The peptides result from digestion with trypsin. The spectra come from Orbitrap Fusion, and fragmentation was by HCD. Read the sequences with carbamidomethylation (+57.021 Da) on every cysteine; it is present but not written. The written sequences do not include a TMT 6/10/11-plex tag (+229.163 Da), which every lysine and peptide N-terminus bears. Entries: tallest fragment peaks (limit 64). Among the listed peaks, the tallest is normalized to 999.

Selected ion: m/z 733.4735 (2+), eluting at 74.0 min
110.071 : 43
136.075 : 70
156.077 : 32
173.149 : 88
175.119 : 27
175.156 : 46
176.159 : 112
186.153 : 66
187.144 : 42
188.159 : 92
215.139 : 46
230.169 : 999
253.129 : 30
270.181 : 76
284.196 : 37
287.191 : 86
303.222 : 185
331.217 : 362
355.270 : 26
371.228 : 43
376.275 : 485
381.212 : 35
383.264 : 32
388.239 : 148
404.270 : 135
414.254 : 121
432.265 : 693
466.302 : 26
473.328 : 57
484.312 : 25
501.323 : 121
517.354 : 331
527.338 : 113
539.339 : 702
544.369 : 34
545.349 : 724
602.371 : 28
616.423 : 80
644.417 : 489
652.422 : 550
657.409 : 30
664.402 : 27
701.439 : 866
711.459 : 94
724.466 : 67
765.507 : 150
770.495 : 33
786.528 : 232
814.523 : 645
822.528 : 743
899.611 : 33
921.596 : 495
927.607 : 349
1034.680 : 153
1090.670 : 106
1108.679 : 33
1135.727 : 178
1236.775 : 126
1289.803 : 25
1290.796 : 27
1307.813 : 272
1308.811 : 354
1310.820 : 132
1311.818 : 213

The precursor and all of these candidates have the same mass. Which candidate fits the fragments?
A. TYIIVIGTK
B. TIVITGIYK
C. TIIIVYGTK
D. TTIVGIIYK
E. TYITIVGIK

TTIVGIIYK, choice D.

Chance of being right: 0.99
Identified fragments: 136.08 Imm-Y; 187.14 internal-TI-CO; 215.14 internal-TI; 230.17 intact tag; 270.18 internal-IVG; 284.20 internal-GII; 303.22 a1; 331.22 b1; 371.23 internal-TIVG; 376.28 y1; 383.26 internal-IVGI; 404.27 a2; 414.25 b2-H2O; 432.27 b2; 517.35 a3; 527.34 b3-H2O; 539.34 y2; 545.35 b3; 616.42 a4; 644.42 b4; 652.42 y3; 701.44 b5; 724.47 parent-H2O 2+; 765.51 y4; 786.53 a6; 814.52 b6; 822.53 y5; 899.61 a7; 921.60 y6; 927.61 b7; 1034.68 y7; 1090.67 b8; 1135.73 y8